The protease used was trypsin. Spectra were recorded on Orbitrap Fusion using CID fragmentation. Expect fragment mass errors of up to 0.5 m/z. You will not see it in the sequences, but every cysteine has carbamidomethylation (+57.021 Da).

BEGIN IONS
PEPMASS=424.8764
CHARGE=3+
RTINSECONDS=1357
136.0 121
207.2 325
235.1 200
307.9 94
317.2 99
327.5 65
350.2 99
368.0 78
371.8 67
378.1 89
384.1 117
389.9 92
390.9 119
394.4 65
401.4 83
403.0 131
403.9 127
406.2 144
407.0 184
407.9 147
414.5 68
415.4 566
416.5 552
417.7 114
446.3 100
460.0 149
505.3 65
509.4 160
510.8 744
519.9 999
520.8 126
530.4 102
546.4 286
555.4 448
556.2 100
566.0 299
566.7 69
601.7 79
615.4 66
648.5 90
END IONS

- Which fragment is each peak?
  317.2 y3 +AAR, 446.3 y4 +E, 307.9 y6(2+) +PA, 519.9 y10(2+), 555.4 y11(2+) +A, 235.1 b2 +YA, 350.2 b3 +D, 414.5 b8(2+), 505.3 b10-H2O(2+), 207.2 a2, 136.0 Imm-Y

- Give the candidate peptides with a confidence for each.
  YADAHTPAEAAR
ID confidence: very high

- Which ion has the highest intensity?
  m/z 519.9 corresponds to y10(2+), i.e. the last 10 residues (DAHTPAEAAR), charge 2+.

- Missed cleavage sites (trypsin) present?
  No missed cleavages.

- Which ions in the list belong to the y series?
  y3, y4, y6, y10 and y11.